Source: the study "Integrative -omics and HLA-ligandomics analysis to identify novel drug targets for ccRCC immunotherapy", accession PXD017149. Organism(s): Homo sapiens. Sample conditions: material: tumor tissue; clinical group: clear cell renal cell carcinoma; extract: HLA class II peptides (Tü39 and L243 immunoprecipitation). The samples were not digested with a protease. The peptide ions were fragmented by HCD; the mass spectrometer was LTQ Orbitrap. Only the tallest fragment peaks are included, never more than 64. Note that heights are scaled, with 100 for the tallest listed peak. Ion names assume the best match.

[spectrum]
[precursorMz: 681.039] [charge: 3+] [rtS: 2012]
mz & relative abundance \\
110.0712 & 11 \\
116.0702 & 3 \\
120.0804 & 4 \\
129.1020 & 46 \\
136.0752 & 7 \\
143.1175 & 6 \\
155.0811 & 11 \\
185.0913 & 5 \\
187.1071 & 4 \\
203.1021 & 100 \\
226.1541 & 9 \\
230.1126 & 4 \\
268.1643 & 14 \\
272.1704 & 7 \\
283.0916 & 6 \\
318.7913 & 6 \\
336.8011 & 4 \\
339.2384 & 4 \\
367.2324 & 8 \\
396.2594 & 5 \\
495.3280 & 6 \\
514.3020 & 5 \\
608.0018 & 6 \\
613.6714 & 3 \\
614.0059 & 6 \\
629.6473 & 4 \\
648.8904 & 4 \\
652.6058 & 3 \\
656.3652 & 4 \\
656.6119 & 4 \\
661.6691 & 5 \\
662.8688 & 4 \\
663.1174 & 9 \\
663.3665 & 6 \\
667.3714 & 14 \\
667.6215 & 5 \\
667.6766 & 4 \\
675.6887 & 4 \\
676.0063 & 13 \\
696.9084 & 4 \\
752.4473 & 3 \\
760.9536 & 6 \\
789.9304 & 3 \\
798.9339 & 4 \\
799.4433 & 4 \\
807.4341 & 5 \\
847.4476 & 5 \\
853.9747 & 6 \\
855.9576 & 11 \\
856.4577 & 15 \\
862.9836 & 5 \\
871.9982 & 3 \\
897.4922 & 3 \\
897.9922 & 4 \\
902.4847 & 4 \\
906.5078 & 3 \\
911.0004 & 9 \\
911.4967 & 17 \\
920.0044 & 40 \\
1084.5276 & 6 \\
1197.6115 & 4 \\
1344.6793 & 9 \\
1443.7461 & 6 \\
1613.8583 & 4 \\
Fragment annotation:
| m/z | ion |
|---|---|
| 110.0712 | imm(H) |
| 120.0804 | imm(F) |
| 155.0811 | int PG |
| 185.0913 | y2-H2O |
| 187.1071 | int SV |
| 203.1021 | y2 |
| 226.1541 | b2 |
| 268.1643 | int PGI |
| 367.2324 | int PGIV |
| 396.2594 | b4 |
| 495.3280 | b5 |
| 514.3020 | int PGIVF |
| 752.4473 | b14-NH3++ |
| 760.9536 | b14++ |
| 853.9747 | b16-H2O++ |
| 862.9836 | b16++ |
| 911.0004 | b17-H2O++ |
| 911.4967 | b17-NH3++ |
| 920.0044 | b17++ |
Candidates, best first:
* KPGIVFITKRGHSVCTNPS (confidence 0.90)
Molecular formula: C90H149N27O25S; Share of listed intensity explained: 48%; Cleavages seen: 6 of 18; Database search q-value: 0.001; From protein: C-C motif chemokine 14 (CCL14, Q16627); Residues: 61-79; Species: Homo sapiens; Neutral mass: 2040.095 Da